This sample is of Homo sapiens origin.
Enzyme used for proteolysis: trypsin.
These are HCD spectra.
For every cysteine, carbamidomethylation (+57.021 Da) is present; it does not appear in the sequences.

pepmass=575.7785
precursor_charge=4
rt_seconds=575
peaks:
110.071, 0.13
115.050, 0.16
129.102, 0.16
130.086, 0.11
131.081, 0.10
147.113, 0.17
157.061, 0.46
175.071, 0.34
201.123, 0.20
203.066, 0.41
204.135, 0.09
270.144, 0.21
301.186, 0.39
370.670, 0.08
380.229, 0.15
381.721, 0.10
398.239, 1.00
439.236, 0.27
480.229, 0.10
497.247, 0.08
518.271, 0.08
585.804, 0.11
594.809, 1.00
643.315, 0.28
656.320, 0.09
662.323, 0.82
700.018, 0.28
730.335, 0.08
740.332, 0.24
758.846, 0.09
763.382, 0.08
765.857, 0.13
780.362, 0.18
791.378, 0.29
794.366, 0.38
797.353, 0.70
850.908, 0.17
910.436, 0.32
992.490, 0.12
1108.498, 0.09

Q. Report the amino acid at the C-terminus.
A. Lysine, K.

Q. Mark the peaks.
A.
147.11: y1
204.14: y2
301.19: y3
398.24: y4
381.72: y7++
439.24: y8++
992.49: y9
594.81: y11++
643.32: y18+++
662.32: y19+++
700.02: y20+++
203.07: b2
129.10: y1-H2O
130.09: y1-NH3
380.23: y4-H2O
585.80: y11-H2O++
175.07: a2
480.23: int(DRHA)
110.07: imm(H)

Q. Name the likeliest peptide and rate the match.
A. SDIGPARDANDPVDDRHAPPGK, probability 99%

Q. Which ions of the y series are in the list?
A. y1, y2, y3, y4, y7, y8, y9, y11, y18, y19 and y20.

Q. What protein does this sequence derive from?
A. Pre-mRNA-processing factor 6 (PRPF6, O94906), residues 32 to 53.

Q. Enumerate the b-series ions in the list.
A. b2.